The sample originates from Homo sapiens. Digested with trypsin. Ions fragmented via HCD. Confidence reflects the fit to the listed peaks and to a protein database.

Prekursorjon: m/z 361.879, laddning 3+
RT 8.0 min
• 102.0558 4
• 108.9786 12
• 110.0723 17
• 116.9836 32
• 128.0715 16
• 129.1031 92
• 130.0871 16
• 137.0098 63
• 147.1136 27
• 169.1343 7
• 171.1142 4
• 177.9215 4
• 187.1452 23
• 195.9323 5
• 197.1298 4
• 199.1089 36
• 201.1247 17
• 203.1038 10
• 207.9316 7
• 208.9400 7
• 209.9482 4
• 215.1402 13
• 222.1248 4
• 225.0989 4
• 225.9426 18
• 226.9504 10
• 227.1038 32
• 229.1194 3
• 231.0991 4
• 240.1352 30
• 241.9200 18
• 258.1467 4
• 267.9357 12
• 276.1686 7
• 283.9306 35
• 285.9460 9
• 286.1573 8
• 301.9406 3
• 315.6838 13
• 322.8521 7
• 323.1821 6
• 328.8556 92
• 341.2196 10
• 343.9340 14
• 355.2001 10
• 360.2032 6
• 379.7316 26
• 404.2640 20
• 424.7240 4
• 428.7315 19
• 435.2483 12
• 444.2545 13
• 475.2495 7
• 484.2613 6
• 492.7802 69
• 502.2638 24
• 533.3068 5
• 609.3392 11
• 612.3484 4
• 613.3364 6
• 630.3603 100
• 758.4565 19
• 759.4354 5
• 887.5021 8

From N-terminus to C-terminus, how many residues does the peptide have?
The peptide is 9 residues long.

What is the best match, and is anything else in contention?
VPEKPETRK, probability 99%

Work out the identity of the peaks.
630.3603 y5+, 328.8556 y8+++, 129.1031 y1-H2O+, 492.7802 y8++, 147.1136 y1+, 379.7316 y6++, 404.2640 y3+, 758.4565 y6+, 130.0871 y1-NH3+, 315.6838 y5++, 444.2545 y7++, 435.2483 y7-H2O++, 355.2001 internal PEK, 887.5021 y7+, 169.1343 a2+, 613.3364 y5-NH3+, 533.3068 y4+, 197.1298 b2+, 102.0558 immonium E, 612.3484 y5-H2O+